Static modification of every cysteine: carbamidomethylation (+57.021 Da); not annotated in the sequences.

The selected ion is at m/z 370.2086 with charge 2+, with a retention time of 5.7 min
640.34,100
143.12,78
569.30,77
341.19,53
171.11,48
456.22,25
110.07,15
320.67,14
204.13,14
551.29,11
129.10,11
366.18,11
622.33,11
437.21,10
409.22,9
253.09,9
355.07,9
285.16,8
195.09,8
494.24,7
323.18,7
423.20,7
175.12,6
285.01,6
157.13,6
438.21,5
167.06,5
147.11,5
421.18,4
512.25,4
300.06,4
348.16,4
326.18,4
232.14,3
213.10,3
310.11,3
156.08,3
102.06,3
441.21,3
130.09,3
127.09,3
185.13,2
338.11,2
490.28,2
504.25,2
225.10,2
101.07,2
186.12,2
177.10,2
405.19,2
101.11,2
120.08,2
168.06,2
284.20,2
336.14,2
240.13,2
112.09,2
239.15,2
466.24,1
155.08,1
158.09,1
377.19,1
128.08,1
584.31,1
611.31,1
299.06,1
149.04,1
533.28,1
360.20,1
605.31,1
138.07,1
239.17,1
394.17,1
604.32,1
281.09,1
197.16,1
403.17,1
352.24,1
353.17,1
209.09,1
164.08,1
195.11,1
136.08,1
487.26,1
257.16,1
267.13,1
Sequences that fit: {"VALDHGK": 0.99}
Formula: C32H54N10O10
Calculated mass: 738.4024 Da
Precursor mass error: +0.3 ppm
Bonds covered: 6 of 6
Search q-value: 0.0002
Neutral mass: 738.403 Da
Identified fragments:
101.11,imm(K)
110.07,imm(H)
129.10,y1-H2O
130.09,y1-NH3
143.12,a2
147.11,y1
157.13,AL-CO internal
171.11,b2
185.13,AL internal
186.12,y2-H2O
195.09,HG internal
204.13,y2
225.10,DH-CO internal
253.09,DH internal
284.20,b3
285.16,y5^2+
310.11,DHG internal
320.67,y6^2+
323.18,y3-H2O
341.19,y3
366.18,LDH internal
423.20,LDHG internal
437.21,ALDH internal
438.21,y4-H2O
456.22,y4
551.29,y5-H2O
569.30,y5
622.33,y6-H2O
640.34,y6

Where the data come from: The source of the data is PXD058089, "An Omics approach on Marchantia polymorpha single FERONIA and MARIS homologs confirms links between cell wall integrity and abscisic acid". Species of origin: Marchantia polymorpha. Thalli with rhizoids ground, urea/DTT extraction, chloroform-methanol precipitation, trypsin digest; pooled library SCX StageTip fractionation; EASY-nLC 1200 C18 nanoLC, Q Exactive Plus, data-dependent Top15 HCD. Sample details: run type: fraction series; material: thallus with rhizoids; pooled conditions: Tak-1, Tak-2, Mpfer-1, Mpmri-1; extract: strong cation exchange fractionation; fraction: SCX fraction 7. Digestion enzyme: trypsin. These are HCD spectra acquired on Q Exactive Plus.